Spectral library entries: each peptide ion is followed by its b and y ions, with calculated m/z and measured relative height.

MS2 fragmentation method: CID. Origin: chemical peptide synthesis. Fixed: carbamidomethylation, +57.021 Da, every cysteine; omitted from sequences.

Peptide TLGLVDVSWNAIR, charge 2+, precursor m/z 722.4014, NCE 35
215.1390;5.4 "b2"
272.1605;12.7 "b3"
288.2030;5.7 "y2"
359.2401;7.4 "y3"
373.7008;1.2 "y6^2+"
385.2445;17.4 "b4"
423.2350;2.0 "y7^2+"
473.2831;21.4 "y4"
484.3130;24.5 "b5"
530.2827;4.0 "y9^2+"
586.8248;25.4 "y10^2+"
599.3399;17.9 "b6"
615.3355;17.3 "y11^2+"
659.3624;32.9 "y5"
698.4083;30.3 "b7"
746.3944;71.8 "y6"
785.4404;10.9 "b8"
845.4628;21.4 "y7"
960.4897;100.0 "y8"
971.5197;7.7 "b9"
1059.5582;69.9 "y9"
1085.5626;3.9 "b10"
1156.5997;7.7 "b11"
1172.6422;4.1 "y10"
1229.6637;27.3 "y11"
1269.6837;9.3 "b12"

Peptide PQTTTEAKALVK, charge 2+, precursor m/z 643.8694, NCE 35
226.1186;27.0 "b2"
246.1812;5.0 "y2"
315.2209;0.7 "y6^2+"
327.1663;11.0 "b3"
359.2653;4.8 "y3"
428.2140;3.5 "b4"
429.2218;1.7 "b8^2+"
430.2660;11.2 "y8^2+"
430.3024;11.2 "y4"
464.7404;2.2 "b9^2+"
521.2824;2.7 "b10^2+"
529.2617;4.4 "b5"
531.3137;9.9 "y10^2+"
558.3973;8.8 "y5"
570.8166;10.0 "b11^2+"
595.3430;23.6 "y11^2+"
629.4344;17.2 "y6"
658.3043;5.1 "b6"
729.3414;5.9 "b7"
758.4771;12.3 "y7"
857.4363;7.3 "b8"
859.5247;22.1 "y8"
928.4734;6.9 "b9"
960.5724;28.9 "y9"
1041.5575;18.4 "b10"
1061.6201;100.0 "y10"
1140.6259;27.6 "b11"
1189.6787;3.3 "y11"

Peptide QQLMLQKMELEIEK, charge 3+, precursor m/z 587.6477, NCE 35
195.1234;0.3 "y3^2+"
257.1244;1.6 "b2"
276.1554;2.6 "y2"
316.1867;1.5 "y5^2+"
370.2085;3.9 "b3"
380.7080;0.4 "y6^2+"
389.2395;6.1 "y3"
435.7469;0.6 "b7^2+"
446.2282;6.9 "y7^2+"
501.2490;4.5 "b4"
501.2672;4.5 "b8^2+"
510.2757;17.1 "y8^2+"
518.2820;7.3 "y4"
565.7885;14.7 "b9^2+"
574.3050;18.2 "y9^2+"
614.3331;3.4 "b5"
622.3305;2.7 "b10^2+"
630.8470;100.0 "y10^2+"
631.3661;100.0 "y5"
686.8518;0.8 "b11^2+"
742.3916;3.8 "b6"
743.3939;2.7 "b12^2+"
752.9093;40.6 "y12^2+"
760.4087;21.3 "y6"
807.9151;2.1 "b13^2+"
870.4866;0.9 "b7"
891.4492;14.1 "y7"
1001.5271;1.0 "b8"
1019.5442;3.1 "y8"
1130.5697;0.2 "b9"
1372.6963;0.1 "b11"
1485.7804;0.1 "b12"

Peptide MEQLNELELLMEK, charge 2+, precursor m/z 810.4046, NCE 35
261.0904;9.2 "b2"
276.1554;9.0 "y2"
389.1489;27.2 "b3"
407.1959;66.5 "y3"
438.2490;0.4 "y7^2+"
502.2330;19.1 "b4"
520.2800;46.2 "y4"
616.2759;12.9 "b5"
616.3337;12.9 "y10^2+"
633.3640;46.3 "y5"
680.3630;29.4 "y11^2+"
744.8843;7.8 "y12^2+"
745.3185;26.7 "b6"
762.4066;54.6 "y6"
858.4026;13.3 "b7"
875.4907;58.6 "y7"
987.4452;18.8 "b8"
1004.5333;36.6 "y8"
1100.5293;26.2 "b9"
1118.5762;100.0 "y9"
1213.6133;50.9 "b10"
1231.6603;46.9 "y10"
1344.6538;13.9 "b11"
1359.7189;27.3 "y11"
1473.6964;10.3 "b12"
1488.7615;1.9 "y12"

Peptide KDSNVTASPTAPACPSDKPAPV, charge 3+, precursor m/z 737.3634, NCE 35
215.1390;4.7 "y2"
244.1292;0.1 "b2"
256.1656;0.2 "y5^2+"
286.1761;0.4 "y3"
323.1638;0.1 "b6^2+"
331.1612;0.2 "b3"
357.1951;0.8 "y7^2+"
383.2289;1.3 "y4"
402.1983;0.4 "b8^2+"
405.7214;5.9 "y8^2+"
445.2041;0.1 "b4"
450.7247;0.2 "b9^2+"
485.7368;9.0 "y9^2+"
501.2485;1.2 "b10^2+"
511.3239;3.1 "y5"
521.2553;0.1 "y10^2+"
536.7671;6.4 "b11^2+"
544.2725;4.3 "b5"
569.7817;37.4 "y11^2+"
585.2935;1.8 "b12^2+"
605.3002;7.8 "y12^2+"
620.8120;5.4 "b13^2+"
626.3508;1.2 "y6"
645.3203;1.6 "b6"
655.8241;1.1 "y13^2+"
700.8274;21.1 "b14^2+"
704.3505;15.2 "y14^2+"
713.3828;1.8 "y7"
716.3574;6.5 "b7"
747.8665;5.0 "y15^2+"
783.3851;1.6 "y16^2+"
792.8698;1.1 "b16^2+"
803.3893;10.0 "b8"
810.4356;31.2 "y8"
833.9089;5.2 "y17^2+"
850.3832;2.0 "b17^2+"
883.4431;0.3 "y18^2+"
900.4421;0.3 "b9"
914.4307;5.8 "b18^2+"
940.4645;0.2 "y19^2+"
962.9571;1.8 "b19^2+"
970.4662;7.9 "y9"
998.4756;100.0 "b20^2+"
1001.4898;3.7 "b10"
1041.4940;2.3 "y21^2+"
1041.5034;2.3 "y10"
1072.5270;27.2 "b11"
1138.5562;13.3 "y11"
1209.5933;0.3 "y12"
1240.6168;3.5 "b13"
1400.6475;2.5 "b14"
1407.6937;0.1 "y14"
1699.7592;0.1 "b17"

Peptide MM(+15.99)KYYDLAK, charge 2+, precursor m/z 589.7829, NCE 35
218.1499;14.1 "y2"
279.0832;14.0 "b2"
285.6244;0.8 "b4^2+"
305.1658;1.8 "y5^2+"
331.2340;70.0 "y3"
386.6974;10.4 "y6^2+"
407.1781;13.6 "b3"
424.6695;4.8 "b6^2+"
446.2609;10.9 "y4"
450.7449;17.8 "y7^2+"
481.2115;8.3 "b7^2+"
524.2626;11.8 "y8^2+"
570.2415;22.7 "b4"
609.3243;29.8 "y5"
733.3048;8.1 "b5"
772.3876;100.0 "y6"
848.3317;88.3 "b6"
900.4825;49.6 "y7"
961.4158;22.7 "b7"
1032.4529;50.0 "b8"
1047.5179;0.3 "y8"

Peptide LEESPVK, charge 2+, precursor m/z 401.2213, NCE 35
147.1128;1.8 "y1"
243.1339;39.5 "b2"
246.1812;0.4 "y2"
280.1579;0.1 "y5^2+"
343.2340;2.4 "y3"
344.6792;0.9 "y6^2+"
372.1765;3.0 "b3"
430.2660;9.5 "y4"
459.2086;1.0 "b4"
556.2613;0.4 "b5"
559.3086;100.0 "y5"
655.3297;2.9 "b6"
688.3512;20.6 "y6"

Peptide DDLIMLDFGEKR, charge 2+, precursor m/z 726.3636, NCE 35
231.0612;1.8 "b2"
303.2139;16.0 "y2"
344.1452;38.6 "b3"
376.1903;0.5 "y6^2+"
432.2565;3.9 "y3"
432.7323;3.9 "y7^2+"
457.2293;24.1 "b4"
489.2780;11.8 "y4"
498.2526;16.2 "y8^2+"
554.7946;27.2 "y9^2+"
588.2698;14.3 "b5"
611.3367;49.7 "y10^2+"
636.3464;73.7 "y5"
639.3077;0.6 "b11^2+"
668.8501;26.3 "y11^2+"
701.3538;12.2 "b6"
751.3734;46.9 "y6"
816.3808;12.5 "b7"
864.4574;55.3 "y7"
963.4492;3.2 "b8"
995.4979;100.0 "y8"
1020.4706;2.5 "b9"
1108.5819;14.3 "y9"
1149.5133;7.7 "b10"
1221.6660;0.2 "y10"
1277.6083;0.9 "b11"